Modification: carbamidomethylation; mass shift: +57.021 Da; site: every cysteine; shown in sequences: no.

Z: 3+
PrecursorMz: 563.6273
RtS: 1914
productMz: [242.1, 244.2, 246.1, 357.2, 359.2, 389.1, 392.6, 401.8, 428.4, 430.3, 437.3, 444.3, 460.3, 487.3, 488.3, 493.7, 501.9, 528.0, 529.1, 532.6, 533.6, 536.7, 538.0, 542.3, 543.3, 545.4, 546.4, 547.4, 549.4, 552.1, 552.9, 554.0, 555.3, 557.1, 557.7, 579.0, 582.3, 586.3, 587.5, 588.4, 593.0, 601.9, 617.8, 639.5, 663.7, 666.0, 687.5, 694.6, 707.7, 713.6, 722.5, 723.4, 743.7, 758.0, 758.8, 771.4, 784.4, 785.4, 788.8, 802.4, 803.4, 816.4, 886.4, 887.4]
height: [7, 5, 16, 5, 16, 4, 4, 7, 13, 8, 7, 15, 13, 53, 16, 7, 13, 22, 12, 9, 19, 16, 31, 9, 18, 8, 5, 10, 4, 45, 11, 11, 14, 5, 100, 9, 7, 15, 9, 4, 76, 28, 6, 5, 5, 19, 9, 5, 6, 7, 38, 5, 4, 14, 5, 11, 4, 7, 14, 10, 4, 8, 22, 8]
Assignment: DCIKDALADTVQLAR
ID confidence: 0.99
Monoisotopic mass: 1687.8563 Da
Mass error: +2.2 ppm
Share of listed intensity explained: 58%
Bond coverage: 10 of 14
Protein match: Phospholipase C/D domain-containing protein (B2M23_02305, A0AAC9QRM0)
Identified fragments: 246.1 is y2 | 359.2 is y3 | 389.1 is b3 | 401.8 is y7++ | 437.3 is y8++ | 444.3 is b8++ | 487.3 is y4 | 488.3 is y4 M+1 | 501.9 is b9++ | 543.3 is b10-H2O++ | 552.1 is b10++ | 557.7 is prec-H2O+++ | 586.3 is y5 | 593.0 is b11-H2O++ | 601.9 is b11++ | 666.0 is b12++ | 687.5 is y6 | 707.7 is y13++ | 722.5 is b13++ | 758.0 is b14++ | 802.4 is y7 | 803.4 is y7 M+1 | 816.4 is b7

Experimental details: The origin of the sample is Eubacterium limosum. Sample details: strain: ATCC 8486; genome: CP019962.1; material: cells; treatment: gamma-butyrobetaine as growth substrate; dose: 50 mM; medium: defined anaerobic low salt medium. Digestion was done with trypsin. Source instrument: Orbitrap Fusion. MS2 resolution: low (0.5 m/z tolerance).